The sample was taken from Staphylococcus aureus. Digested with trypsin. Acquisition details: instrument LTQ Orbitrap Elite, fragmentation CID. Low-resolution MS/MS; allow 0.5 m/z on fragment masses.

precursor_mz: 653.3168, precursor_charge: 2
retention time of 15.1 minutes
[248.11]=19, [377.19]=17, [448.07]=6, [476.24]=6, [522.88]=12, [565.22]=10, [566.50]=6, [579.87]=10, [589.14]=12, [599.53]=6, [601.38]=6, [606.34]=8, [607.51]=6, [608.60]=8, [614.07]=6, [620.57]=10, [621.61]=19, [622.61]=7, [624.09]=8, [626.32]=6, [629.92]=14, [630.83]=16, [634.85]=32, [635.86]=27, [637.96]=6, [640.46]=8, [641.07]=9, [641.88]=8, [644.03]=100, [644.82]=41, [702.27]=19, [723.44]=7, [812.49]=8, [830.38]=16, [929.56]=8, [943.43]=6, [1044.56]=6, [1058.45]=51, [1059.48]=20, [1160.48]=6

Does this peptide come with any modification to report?
None to report.

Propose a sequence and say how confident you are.
FNDVKHAMDTK
Certainty: very strong

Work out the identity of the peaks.
644.03 precursor-H2O^2, 1058.45 b9, 1059.48 b9 M+1, 248.11 y2, 702.27 y6, 377.19 b3, 830.38 y7, 522.88 y9^2, 565.22 y5, 579.87 y10^2, 929.56 y8, 812.49 b7, 723.44 b6-H2O, 943.43 b8, 1044.56 y9, 448.07 a4

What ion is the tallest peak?
m/z: 644.03 | Ion: precursor-H2O^2 | Description: the whole peptide after loss of water